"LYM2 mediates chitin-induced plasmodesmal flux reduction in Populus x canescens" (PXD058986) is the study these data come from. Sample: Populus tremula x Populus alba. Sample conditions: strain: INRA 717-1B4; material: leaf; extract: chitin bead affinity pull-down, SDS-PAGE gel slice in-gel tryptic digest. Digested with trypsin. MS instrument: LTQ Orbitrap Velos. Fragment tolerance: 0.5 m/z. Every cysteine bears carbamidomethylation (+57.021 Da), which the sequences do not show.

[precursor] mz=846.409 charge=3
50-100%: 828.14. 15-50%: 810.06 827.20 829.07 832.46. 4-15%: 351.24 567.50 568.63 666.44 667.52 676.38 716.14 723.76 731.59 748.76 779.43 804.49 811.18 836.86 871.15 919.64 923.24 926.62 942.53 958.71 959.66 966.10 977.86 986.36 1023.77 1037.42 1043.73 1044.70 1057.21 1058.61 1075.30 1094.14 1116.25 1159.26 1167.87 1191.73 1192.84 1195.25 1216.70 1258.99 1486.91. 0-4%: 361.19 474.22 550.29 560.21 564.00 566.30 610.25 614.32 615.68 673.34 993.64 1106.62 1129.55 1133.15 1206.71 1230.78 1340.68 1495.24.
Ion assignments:
  351.24 y(3) +FGK
  567.50 y(5) +DT
  666.44 y(6) +V
  779.43 y(7) +L
  942.53 y(8) +Y
  1206.71 y(10) +YT
  1023.77 y(19)++
  804.49 b(8)
  1129.55 b(11) +PDI
  1230.78 b(12) +T
  1094.14 b(20)++
  1167.87 b(21)++ +F
  810.06 y(14)-H2O++
  474.22 b(4)-H2O
  871.15 b(16)-H2O++
  986.36 b(18)++ or y(18)-H2O++
  1043.73 y(9) or b(19)++
Candidate: TM[+15.9949]NEGGVVPDITTYTYLVDTFGK
Est. probability: 0.98
Modifications: oxidation on M2 | Elemental formula: C113H173N25O39S | Monoisotopic mass: 2536.2043 Da | Precursor neutral mass: 2536.205 Da